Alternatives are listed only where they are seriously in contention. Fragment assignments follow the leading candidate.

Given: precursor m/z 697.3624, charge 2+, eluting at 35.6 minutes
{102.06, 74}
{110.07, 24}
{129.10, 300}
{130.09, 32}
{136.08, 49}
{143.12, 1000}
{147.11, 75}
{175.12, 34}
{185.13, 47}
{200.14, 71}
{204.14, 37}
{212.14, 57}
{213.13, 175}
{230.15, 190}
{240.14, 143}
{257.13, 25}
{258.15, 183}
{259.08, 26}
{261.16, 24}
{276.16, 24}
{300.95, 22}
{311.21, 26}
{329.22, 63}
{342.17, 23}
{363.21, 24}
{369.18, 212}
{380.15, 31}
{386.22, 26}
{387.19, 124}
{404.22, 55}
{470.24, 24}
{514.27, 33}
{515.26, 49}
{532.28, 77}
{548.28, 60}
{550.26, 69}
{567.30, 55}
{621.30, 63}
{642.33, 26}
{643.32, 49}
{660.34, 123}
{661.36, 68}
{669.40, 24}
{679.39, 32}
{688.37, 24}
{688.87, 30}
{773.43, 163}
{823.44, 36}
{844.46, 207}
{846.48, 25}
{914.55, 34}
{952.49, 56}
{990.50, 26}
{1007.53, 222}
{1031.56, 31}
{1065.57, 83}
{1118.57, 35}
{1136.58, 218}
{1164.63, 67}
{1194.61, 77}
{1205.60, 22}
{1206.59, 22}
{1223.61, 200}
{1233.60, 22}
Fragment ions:
147.11,y1 +K
276.16,y2 +E
404.22,y3 +Q
532.28,y4 +Q
660.34,y5 +Q
773.43,y6 +L
844.46,y7 +A
1007.53,y8 +Y
1136.58,y9 +E
1223.61,y10 +S
258.15,b2 +(cam)-LS
387.19,b3 +E
550.26,b4 +Y
621.30,b5 +A
990.50,b8 +LQQ
1118.57,b9 +Q
129.10,y1-H2O
130.09,y1-NH3
514.27,y4-H2O
515.26,y4-NH3
642.33,y5-H2O
643.32,y5-NH3
1205.60,y10-H2O
1206.59,y10-NH3
240.14,b2-H2O
369.18,b3-H2O
143.12,a1
230.15,a2
185.13,int AL
257.13,int QQ
380.15,int SEY
102.06,imm(E)
136.08,imm(Y)
Candidates:
1. (cam)-LSEYALQQQEK (85%)
Monoisotopic mass: 1392.6885 Da
Intensity explained: 75%
Bond coverage: 10 of 10
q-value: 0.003
Protein: Small ribosomal subunit protein uS4 (rpsD, A0A1D2KMZ7)

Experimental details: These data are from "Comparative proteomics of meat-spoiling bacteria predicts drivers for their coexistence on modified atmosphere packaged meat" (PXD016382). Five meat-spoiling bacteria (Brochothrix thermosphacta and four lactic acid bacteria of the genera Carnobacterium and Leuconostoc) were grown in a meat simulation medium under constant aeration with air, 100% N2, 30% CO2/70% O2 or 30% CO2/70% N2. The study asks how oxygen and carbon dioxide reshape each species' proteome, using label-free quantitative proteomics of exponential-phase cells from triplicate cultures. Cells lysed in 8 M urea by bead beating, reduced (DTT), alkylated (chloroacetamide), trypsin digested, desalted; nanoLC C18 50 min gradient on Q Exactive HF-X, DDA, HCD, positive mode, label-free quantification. Recorded for this sample: material: bacterial cells; medium: meat simulation medium; time: exponential growth phase. The digesting enzyme was trypsin. The spectra come from Q Exactive HF-X, and fragmentation was by HCD.